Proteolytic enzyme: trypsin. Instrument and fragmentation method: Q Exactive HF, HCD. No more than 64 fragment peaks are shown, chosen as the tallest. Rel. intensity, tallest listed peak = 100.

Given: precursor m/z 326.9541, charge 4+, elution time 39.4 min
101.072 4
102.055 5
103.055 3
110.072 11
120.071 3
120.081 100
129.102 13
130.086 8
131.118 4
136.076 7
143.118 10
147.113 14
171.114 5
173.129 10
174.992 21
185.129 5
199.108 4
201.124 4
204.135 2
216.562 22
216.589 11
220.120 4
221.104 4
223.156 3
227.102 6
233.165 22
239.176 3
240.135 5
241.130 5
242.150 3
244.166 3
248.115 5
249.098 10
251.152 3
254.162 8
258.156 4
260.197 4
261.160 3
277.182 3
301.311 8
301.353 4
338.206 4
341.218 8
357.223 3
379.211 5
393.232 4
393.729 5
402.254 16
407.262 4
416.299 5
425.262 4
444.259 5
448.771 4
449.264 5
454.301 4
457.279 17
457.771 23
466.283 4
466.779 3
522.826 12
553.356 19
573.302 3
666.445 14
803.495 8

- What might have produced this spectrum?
  LFLQHIHRLK
P(correct): 0.99
Lower-ranked matches: none

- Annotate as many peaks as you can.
  Q immonium 101.07 | H immonium 110.07 | F immonium 120.08 | y1-H2O 129.10 | y1-NH3 130.09 | y1 147.11 | int HI-CO 223.16 | a2 233.17 | int LQ 242.15 | int HI 251.15 | y2 260.20 | b2 261.16 | y4++ 277.18 | int LQH 379.21 | y6++ 402.25 | y3 416.30 | y7-NH3++ 457.77 | y7++ 466.28 | y8++ 522.83 | y4 553.36 | y5 666.45 | y6 803.50

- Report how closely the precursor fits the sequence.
  Calculated m/z: 326.9542; error: -0.3 ppm.